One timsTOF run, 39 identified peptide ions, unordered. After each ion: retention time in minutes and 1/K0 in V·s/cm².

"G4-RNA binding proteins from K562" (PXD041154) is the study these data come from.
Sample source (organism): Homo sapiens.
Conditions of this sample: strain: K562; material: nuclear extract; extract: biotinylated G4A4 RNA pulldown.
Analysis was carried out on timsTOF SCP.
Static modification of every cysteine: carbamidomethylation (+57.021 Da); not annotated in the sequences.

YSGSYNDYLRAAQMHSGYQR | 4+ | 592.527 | 23.4 min | 0.865
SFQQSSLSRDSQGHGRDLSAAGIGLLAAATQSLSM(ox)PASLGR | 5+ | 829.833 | 38.6 min | 1.084
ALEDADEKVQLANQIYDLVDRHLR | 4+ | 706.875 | 38.9 min | 0.891
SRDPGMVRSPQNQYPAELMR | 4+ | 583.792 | 20.1 min | 0.875
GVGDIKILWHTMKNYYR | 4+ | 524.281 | 31.4 min | 0.792
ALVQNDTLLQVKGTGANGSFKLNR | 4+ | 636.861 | 25.1 min | 0.925
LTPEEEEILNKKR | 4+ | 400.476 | 16.5 min | 0.700
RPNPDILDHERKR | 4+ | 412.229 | 9.7 min | 0.715
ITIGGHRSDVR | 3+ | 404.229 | 10.4 min | 0.718
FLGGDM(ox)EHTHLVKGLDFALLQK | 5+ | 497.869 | 30.2 min | 0.843
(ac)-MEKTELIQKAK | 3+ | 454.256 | 16.8 min | 0.746
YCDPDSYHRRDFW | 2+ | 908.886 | 21.4 min | 1.056
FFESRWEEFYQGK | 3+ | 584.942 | 30.5 min | 0.813
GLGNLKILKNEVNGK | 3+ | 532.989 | 20.5 min | 0.819
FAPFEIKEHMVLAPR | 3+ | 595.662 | 28.2 min | 0.878
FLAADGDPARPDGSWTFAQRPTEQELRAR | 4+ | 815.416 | 25.2 min | 1.036
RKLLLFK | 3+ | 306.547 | 17.5 min | 0.660
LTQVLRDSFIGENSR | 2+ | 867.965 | 23.9 min | 1.091
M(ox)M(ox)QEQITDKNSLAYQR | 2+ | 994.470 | 15.3 min | 1.101
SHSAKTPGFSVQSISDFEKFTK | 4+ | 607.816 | 28.7 min | 0.927
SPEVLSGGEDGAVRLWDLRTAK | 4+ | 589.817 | 29.7 min | 0.861
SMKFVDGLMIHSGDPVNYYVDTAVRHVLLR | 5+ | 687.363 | 40.9 min | 0.938
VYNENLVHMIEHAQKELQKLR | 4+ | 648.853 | 35.7 min | 0.885
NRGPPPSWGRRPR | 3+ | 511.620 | 9.0 min | 0.771
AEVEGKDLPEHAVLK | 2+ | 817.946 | 13.7 min | 1.056
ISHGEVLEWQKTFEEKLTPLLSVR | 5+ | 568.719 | 40.9 min | 0.869
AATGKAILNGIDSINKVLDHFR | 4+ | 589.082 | 39.8 min | 0.838
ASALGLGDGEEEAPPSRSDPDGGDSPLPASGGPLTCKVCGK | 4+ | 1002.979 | 24.6 min | 1.088
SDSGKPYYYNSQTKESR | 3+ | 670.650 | 10.7 min | 0.917
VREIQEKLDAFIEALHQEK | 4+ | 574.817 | 35.2 min | 0.870
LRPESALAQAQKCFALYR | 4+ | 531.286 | 29.9 min | 0.793
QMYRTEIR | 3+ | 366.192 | 12.4 min | 0.715
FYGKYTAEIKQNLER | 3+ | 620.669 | 21.7 min | 0.898
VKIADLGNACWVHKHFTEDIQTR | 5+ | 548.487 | 25.6 min | 0.835
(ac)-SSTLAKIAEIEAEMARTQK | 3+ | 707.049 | 39.0 min | 0.955
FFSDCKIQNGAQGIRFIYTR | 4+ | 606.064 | 28.6 min | 0.888
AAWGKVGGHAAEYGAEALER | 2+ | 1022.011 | 22.2 min | 1.166
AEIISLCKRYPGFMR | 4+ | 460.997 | 25.2 min | 0.802
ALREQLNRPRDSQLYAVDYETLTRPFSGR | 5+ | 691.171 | 28.7 min | 0.971